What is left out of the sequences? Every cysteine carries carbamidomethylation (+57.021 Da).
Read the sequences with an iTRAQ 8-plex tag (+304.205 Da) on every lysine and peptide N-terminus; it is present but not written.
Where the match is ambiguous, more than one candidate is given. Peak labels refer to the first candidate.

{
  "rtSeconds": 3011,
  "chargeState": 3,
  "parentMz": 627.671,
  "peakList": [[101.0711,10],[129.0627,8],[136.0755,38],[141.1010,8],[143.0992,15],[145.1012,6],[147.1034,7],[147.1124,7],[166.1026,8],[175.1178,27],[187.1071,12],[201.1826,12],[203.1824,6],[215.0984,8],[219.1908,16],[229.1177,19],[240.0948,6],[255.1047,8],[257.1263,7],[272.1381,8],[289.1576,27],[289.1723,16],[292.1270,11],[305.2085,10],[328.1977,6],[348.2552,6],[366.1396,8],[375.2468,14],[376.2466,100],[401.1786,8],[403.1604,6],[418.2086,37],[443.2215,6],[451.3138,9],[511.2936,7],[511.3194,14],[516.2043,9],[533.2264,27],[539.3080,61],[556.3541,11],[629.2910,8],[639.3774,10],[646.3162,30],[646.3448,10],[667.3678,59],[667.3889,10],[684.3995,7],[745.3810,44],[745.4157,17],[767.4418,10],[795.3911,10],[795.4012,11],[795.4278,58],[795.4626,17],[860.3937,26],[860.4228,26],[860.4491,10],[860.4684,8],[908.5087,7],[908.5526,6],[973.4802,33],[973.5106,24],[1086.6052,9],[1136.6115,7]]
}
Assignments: y1 175.1178, y2 289.1576, y3 418.2086, y4 533.2264, y5 646.3162, y6 745.3810, y7 860.4228, y8 973.4802, b1 376.2466, b2 539.3080, b3 667.3678, b4 795.4278, b5 908.5087, b7 1136.6115, y2-NH3 272.1381, y3-NH3 401.1786, y4-NH3 516.2043, y5-NH3 629.2910, a1 348.2552, a2 511.3194, a3 639.3774, int. LD 229.1177, int. YQ 292.1270, imm. Q 101.0711, imm. Y 136.0755, tag ion 305.2085
Likeliest peptide: AYQQILDVLDENR (99%)
Modified residues: only the fixed ones; Molecular formula: C75[13C]7H133N22[15N]O27; Share of listed intensity explained: 64%; Backbone bonds with an ion: 12 of 12; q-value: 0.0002

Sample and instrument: Origin (species): Felis catus. Sample conditions: time: 7 days post-infection. The proteins underwent trypsin digestion. Tandem mass spectra were obtained on TripleTOF 5600.